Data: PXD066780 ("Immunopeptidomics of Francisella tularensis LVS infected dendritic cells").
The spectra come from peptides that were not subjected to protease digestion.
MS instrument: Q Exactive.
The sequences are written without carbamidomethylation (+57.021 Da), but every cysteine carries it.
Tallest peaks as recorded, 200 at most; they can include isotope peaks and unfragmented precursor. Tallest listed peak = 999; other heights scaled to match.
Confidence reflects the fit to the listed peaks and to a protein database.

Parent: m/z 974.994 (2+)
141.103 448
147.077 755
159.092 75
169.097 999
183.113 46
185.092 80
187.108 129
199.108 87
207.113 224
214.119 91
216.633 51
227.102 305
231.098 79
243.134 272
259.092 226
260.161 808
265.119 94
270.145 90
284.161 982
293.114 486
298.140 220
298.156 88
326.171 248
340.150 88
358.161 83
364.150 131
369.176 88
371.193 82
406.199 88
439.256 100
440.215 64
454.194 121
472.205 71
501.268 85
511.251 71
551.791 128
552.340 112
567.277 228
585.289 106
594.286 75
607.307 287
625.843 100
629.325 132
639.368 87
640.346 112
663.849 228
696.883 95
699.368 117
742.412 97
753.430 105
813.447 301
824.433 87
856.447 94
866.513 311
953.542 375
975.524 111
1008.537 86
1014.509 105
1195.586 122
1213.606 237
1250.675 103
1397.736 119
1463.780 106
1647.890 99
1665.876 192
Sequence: EEVNIKTAEAQLAYELQ (99%)
Modified residues: none
Chemical formula: C85H137N21O31
Intensity explained: 35%
Backbone bonds with an ion: 10 of 16
Precursor neutral mass: 1947.973 Da
Order taken from the database: K6-E9, A10-Q11, Y14-E15
Peak assignments: 147.08 [y1], 231.10 [a2], 243.13 [y2-NH3], 259.09 [b2], 260.16 [y2], 340.15 [b3-H2O], 358.16 [b3], 364.15 [int. AYE], 371.19 [y3-H2O], 406.20 [int. YEL], 454.19 [b4-H2O], 472.21 [b4], 567.28 [b5-H2O], 585.29 [b5], 607.31 [b11²⁺], 663.85 [b12²⁺], 699.37 [b13²⁺], 1014.51 [b9], 1195.59 [b11-H2O], 1213.61 [b11], 1397.74 [b13]